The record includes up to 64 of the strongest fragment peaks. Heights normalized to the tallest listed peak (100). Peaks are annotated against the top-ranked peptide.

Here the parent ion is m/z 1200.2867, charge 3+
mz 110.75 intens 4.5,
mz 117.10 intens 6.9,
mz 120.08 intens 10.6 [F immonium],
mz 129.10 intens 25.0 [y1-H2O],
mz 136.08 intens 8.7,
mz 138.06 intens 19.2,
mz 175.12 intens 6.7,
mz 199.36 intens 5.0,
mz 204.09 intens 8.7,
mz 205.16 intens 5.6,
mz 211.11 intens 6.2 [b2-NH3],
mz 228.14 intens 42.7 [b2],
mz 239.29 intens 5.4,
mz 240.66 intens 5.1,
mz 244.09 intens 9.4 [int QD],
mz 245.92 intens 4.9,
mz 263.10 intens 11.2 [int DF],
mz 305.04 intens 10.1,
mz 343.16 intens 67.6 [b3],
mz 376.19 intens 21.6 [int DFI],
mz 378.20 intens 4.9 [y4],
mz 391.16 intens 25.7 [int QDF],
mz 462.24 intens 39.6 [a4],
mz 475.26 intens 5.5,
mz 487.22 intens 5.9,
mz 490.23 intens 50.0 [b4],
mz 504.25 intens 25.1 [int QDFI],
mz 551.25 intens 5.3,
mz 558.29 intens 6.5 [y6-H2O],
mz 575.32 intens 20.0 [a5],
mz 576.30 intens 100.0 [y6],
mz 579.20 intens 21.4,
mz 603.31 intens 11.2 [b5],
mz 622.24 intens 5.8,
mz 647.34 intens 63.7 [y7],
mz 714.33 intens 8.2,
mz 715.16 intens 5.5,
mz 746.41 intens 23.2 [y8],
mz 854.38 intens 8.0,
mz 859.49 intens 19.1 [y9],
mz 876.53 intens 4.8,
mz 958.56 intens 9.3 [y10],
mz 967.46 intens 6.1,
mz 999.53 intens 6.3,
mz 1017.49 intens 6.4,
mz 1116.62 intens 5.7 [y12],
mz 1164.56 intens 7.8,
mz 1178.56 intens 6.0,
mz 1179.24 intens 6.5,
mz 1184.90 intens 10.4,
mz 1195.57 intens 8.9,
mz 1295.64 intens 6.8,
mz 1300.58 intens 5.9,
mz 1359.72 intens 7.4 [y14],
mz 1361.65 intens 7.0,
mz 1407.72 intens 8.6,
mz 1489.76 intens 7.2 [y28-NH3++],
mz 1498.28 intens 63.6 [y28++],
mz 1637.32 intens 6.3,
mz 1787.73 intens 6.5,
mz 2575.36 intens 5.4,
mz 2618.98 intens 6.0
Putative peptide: VQDFIPNAWQQELLDVVDKNESAVIVAPTSSGK with an M+1 precursor 90%
PTMs: none; Taxon: Homo sapiens; Neutral mass: 3597.838 Da (M+1 peak); Stretches of unproven order: V1-Q2, P6-K19, N20-E21, S22-A23, P28-T29, S30-K33

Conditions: This sample is of Homo sapiens origin. Sample details: material: kidney tissue; method: LC-MS/MS, Q Exactive HF. The sample was digested using trypsin. MS2 fragmentation method: HCD.